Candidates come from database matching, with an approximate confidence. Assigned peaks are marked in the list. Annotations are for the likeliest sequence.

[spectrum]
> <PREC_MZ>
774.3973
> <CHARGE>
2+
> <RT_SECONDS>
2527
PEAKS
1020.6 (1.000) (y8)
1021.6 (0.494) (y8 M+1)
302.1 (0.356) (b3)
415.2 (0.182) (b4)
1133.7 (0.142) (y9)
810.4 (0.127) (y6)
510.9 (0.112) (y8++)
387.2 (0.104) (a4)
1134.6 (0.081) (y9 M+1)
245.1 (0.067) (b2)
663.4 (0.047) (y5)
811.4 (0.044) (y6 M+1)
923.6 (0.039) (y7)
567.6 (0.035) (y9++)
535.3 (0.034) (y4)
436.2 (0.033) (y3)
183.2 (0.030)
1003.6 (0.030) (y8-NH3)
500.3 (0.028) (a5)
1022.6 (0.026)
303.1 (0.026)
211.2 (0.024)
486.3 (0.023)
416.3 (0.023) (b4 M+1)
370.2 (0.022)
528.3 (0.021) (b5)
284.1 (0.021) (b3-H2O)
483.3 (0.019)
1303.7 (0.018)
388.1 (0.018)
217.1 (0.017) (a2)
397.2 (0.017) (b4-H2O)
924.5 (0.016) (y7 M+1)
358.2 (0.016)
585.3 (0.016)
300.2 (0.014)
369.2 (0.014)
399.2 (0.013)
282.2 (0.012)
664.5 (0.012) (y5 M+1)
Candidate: DEGLLPIFQVTC(cam)R (confidence 0.99)
Mods: carbamidomethylation on C12 | Precursor mass error: -0.9 ppm | Share of listed intensity explained: 91% | Bond coverage: 9 of 12 | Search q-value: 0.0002 | Stretches of unproven order: D1-E2, T11-R13

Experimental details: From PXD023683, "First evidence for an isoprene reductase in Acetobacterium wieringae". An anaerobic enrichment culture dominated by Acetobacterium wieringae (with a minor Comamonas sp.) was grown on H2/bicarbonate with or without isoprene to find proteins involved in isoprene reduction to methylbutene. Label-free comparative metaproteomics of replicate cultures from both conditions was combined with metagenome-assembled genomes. Pooled cell aggregates bead-beaten, 30 kDa filter washed, FASP with DTT/iodoacetamide and trypsin; nanoLC C18 30 min gradient, Orbitrap Fusion Lumos positive ESI data-dependent acquisition, label-free. Recorded for this sample: organism: enrichment culture (Acetobacterium wieringae and Comamonas sp.); material: cells; medium: H2/bicarbonate minimal medium; treatment: isoprene; time: 10 days. Digestion: trypsin. Acquisition details: instrument Orbitrap Fusion Lumos, fragmentation HCD. Fragment tolerance: 0.5 m/z.